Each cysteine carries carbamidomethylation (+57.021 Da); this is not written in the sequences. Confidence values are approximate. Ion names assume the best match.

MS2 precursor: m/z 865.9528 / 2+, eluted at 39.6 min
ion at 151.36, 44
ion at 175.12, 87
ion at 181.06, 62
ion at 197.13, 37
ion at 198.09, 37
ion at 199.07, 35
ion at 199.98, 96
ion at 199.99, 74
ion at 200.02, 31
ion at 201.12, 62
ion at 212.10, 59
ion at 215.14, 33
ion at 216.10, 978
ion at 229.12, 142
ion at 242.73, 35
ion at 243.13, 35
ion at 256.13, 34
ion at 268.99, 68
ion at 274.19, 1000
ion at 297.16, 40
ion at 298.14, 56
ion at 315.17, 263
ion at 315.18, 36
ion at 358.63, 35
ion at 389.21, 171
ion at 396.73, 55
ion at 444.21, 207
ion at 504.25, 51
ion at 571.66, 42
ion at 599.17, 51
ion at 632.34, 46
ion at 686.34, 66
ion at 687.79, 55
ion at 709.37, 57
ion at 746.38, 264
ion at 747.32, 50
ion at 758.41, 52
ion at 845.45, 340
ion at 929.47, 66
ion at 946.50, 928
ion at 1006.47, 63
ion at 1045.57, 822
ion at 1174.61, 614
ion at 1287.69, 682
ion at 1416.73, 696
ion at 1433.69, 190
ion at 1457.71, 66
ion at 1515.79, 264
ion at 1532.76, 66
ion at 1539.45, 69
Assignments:
175.12  y1+
274.19  y2+
389.21  y3+
504.25  y4+
632.34  y5+
746.38  y6+
845.45  y7+
946.50  y8+
1045.57  y9+
1174.61  y10+
1287.69  y11+
1416.73  y12+
1515.79  y13+
758.41  y13++
216.10  b2+
315.17  b3+
444.21  b4+
686.34  b6+
1457.71  b13+
929.47  y8-NH3+
198.09  b2-H2O+
199.07  b2-NH3+
297.16  b3-H2O+
298.14  b3-NH3+
201.12  int VT
215.14  int EL-CO
229.12  int VE
243.13  int EL
Likeliest peptide: SQVELEVTVNKDDVR - near certain, 99%
Chemical formula: C72H123N21O28; Neutral mass: 1729.891 Da; Residues whose order the peaks leave open: S1-Q2

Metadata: Experimental condition: organism: Treponema phagedenis; material: cell pellet. Protease: trypsin. Mass spectrometer used: Q Exactive.